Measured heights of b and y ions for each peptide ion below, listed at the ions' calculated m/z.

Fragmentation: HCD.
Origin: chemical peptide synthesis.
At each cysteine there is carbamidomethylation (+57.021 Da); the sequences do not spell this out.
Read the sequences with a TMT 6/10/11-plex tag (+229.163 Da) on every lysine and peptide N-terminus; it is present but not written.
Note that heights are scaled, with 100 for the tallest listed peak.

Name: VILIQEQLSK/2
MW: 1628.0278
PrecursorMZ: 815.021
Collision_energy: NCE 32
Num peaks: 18
329.24 94 b1
376.28 34 y1
442.32 87 b2
463.31 50 y2
555.41 100 b3
576.39 28 y3
668.49 62 b4
704.45 31 y4
796.55 29 b5
833.49 38 y5
925.59 24 b6
961.55 65 y6
1053.65 22 b7
1074.64 52 y7
1166.73 16 b8
1187.72 43 y8
1253.77 8 b9
1300.80 45 y9

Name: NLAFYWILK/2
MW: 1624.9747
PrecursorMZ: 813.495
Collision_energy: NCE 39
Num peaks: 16
344.21 97 b1
376.28 92 y1
457.30 71 b2
489.36 81 y2
528.33 100 b3
602.44 42 y3
675.40 70 b4
788.52 36 y4
838.47 59 b5
951.59 19 y5
1024.55 26 b6
1098.65 12 y6
1137.63 14 b7
1169.69 9 y7
1250.71 3 b8
1282.78 3 y8

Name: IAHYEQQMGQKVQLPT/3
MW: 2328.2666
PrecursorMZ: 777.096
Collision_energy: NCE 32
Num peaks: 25
120.07 6 y1
217.12 100 y2
276.18 17 b3^2
330.20 11 y3
343.25 10 b1
357.71 13 b4^2
414.29 19 b2
422.23 43 b5^2
486.26 66 b6^2
550.29 95 b7^2
551.35 46 b3
615.81 22 b8^2
644.32 12 b9^2
708.35 7 b10^2
714.41 17 b4
843.46 25 b5
886.98 28 b11^2
914.59 6 y6
936.51 21 b12^2
971.51 13 b6
1000.54 40 b13^2
1057.09 15 b14^2
1099.67 12 y8
1230.71 6 y9
1287.64 3 b9